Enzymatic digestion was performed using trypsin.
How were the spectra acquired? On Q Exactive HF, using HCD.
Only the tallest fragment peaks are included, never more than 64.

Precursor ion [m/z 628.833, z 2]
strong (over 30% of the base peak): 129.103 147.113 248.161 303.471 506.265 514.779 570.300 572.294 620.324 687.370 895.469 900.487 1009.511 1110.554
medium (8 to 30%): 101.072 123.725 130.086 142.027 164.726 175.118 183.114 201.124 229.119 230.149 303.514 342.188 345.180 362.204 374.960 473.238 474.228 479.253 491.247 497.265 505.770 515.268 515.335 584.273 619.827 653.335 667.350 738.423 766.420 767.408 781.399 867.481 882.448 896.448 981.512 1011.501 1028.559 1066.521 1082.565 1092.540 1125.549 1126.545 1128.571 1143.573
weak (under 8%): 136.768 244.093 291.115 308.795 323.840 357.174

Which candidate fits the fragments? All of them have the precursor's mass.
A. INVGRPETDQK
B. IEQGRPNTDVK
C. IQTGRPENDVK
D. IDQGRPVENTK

Answer: D

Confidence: 99%
Fragment assignments: y9^2 at 514.779, b9 at 1009.511, b8 at 895.469, y1 at 147.113, y2 at 248.161, y10^2 at 572.294, y1-18 at 129.103, b5 at 570.300, precursor-17^2 at 620.324, y9-17^2 at 506.265, y6 at 687.370, y8 at 900.487, b10 at 1110.554, precursor-18^2 at 619.827, y9 at 1028.559, y3 at 362.204, y1-17 at 130.086, y10-17 at 1126.545, b7 at 766.420, y10 at 1143.573, a10 at 1082.565, y9-18^2 at 505.770, b2 at 229.119, immonium Q at 101.072, a2 at 201.124, b6 at 667.350, y2-18 at 230.149, y4 at 491.247, b10-18 at 1092.540, y3-17 at 345.180, a9 at 981.512, a7 at 738.423, int. QGR at 342.188, y4-18 at 473.238, y4-17 at 474.228, b3 at 357.174, int. DQ at 244.093